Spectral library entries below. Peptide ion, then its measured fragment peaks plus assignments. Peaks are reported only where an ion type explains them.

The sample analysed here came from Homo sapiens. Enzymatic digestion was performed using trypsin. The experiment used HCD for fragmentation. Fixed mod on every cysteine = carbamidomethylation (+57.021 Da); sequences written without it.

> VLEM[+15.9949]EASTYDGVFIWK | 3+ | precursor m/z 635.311
(120.081 10) imm F
(129.103 8) y1-H2O
(130.087 6) y1-NH3
(136.076 100) imm Y
(147.113 11) y1
(159.093 5) imm W
(185.165 39) a2
(213.161 9) b2
(259.076 33) internal EM[+15.9949]-H2O
(272.125 10) internal DGV
(277.087 31) internal EM[+15.9949]
(304.165 8) internal GVF
(315.183 7) y2-H2O
(316.166 8) y2-NH3
(330.115 7) internal M[+15.9949]EA-H2O
(333.193 71) y2
(348.125 19) internal M[+15.9949]EA
(419.193 8) internal DGVF
(446.276 9) y3
(593.353 39) y4
(689.318 12) b6
(749.434 39) y6
(864.469 28) y7
(1027.518 9) y8
Certainty: secure, 99%

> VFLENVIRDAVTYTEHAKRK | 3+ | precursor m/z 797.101
(185.165 34) internal VI-CO
(213.160 35) internal VI
(219.149 100) a2
(247.144 68) b2
(303.213 23) y2
(320.206 19) y5²⁺
(543.801 19) b9²⁺
(567.305 21) y9²⁺
(639.406 30) y5
(764.081 23) y19³⁺
(768.448 22) y6
(791.103 22) prec-H2O³⁺
(791.433 36) prec-NH3³⁺
(869.495 36) y7
(951.023 24) y16²⁺
(1015.543 43) y17²⁺
(1032.555 25) y8
(1063.574 20) y18-NH3²⁺
(1072.083 94) y18²⁺
(1133.605 40) y9
(1145.618 31) y19²⁺
(1157.627 23) b10
(1256.705 27) b11
(1357.739 15) b12
Certainty: secure, 99%